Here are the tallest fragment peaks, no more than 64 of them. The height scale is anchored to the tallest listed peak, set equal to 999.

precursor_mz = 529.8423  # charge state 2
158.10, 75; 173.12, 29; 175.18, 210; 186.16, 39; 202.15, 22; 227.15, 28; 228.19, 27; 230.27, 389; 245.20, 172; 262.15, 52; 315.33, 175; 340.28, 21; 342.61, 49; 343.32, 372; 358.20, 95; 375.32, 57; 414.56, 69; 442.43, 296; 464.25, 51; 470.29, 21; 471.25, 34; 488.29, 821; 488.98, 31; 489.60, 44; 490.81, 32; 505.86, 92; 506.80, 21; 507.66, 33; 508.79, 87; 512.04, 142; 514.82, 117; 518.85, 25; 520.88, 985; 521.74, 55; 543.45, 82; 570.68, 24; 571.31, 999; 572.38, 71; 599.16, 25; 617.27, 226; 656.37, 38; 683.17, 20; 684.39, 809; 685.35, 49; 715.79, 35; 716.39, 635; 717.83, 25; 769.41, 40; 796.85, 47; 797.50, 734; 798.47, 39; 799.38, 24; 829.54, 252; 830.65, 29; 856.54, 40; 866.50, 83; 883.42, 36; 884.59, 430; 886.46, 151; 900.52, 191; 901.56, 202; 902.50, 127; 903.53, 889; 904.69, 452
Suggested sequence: (tmt)-LVELLSR, confident, 99%
Mods: a TMT 6/10/11-plex tag on the N-terminus
Molecular formula: C45[13C]4H88N11[15N]O13
Theoretical neutral mass: 1057.6698 Da
Precursor error: +0.2 ppm
Intensity explained: 64%
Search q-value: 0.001
Protein match: Uncharacterized protein (PAPYR_10654, A0ABQ8U5H4)
Measured neutral mass: 1057.670 Da
Peak labels:
y1: 175.18
y2: 262.15
y3: 375.32
y4: 488.29
y5: 617.27
y6: 716.39
b1: 343.32
b2: 442.43
b3: 571.31
b4: 684.39
b5: 797.50
b6: 884.59
y1-NH3: 158.10
y3-NH3: 358.20
y4-H2O: 470.29
y4-NH3: 471.25
b6-H2O: 866.50
a1: 315.33
a3: 543.45
a6: 856.54
p-H2O 2+: 520.88
b3 13C: 572.38
b4 13C: 685.35
b5 13C: 798.47

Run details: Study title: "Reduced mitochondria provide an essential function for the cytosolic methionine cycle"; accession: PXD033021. The biological source of the sample is Paratrimastix pyriformis. Proteins were subjected to digestion with trypsin. For these measurements the instrument was Orbitrap Fusion and fragmentation was done by CID. Fragments were measured at unit resolution, so match them within 0.5 m/z.